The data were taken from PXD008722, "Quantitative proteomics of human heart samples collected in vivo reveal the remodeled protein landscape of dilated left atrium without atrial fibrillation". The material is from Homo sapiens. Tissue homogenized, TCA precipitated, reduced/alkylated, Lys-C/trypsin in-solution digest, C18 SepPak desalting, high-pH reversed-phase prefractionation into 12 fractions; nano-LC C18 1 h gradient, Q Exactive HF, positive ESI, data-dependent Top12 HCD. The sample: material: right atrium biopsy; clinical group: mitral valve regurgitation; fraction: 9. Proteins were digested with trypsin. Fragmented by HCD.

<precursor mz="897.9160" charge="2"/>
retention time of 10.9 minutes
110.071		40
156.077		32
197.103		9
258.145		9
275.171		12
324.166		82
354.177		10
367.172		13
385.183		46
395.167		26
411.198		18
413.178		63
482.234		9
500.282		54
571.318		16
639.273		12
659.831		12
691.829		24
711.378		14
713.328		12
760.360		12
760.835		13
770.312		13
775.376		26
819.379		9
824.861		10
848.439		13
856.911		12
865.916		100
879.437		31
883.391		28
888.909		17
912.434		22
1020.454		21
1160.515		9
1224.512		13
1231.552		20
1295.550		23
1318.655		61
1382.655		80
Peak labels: 275.17 [y(2)], 500.28 [y(4)], 571.32 [y(5)], 775.38 [y(7)], 912.43 [y(8)], 1382.66 [y(12)], 691.83 [y(12)(2+)], 760.36 [y(13)(2+)], 413.18 [b(4)], 639.27 [b(6)], 770.31 [b(7)], 883.39 [b(8)], 1020.45 [b(9)], 1224.51 [b(11)], 1295.55 [b(12)], 760.84 [b(14)(2+)], 824.86 [b(15)(2+)], 258.15 [y(2)-17], 711.38 [y(7)-64], 848.44 [y(8)-64], 1318.66 [y(12)-64], 659.83 [y(12)-64(2+)], 395.17 [b(4)-18], 1160.52 [b(11)-64], 1231.55 [b(12)-64], 385.18 [a(4)], 865.92 [prec-64(2+)], 888.91 [prec-18(2+)], 354.18 [int PQQ], 110.07 [immonium H]
Matches:
* TSSHPEMLHGM[Oxidation]APQQK, probability 0.99
Modifications: oxidation on M11
Formula: C74H119N23O25S2
Calculated mass: 1793.8189 Da
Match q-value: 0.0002
From protein: Muscular LMNA-interacting protein (MLIP, Q5VWP3)
Protein positions: 197-212
Protein's organism: Homo sapiens
Observed mass: 1793.817 Da
Order not fixed by the main ion series: T1-S3, P5-E6, G10-M11, P13-Q14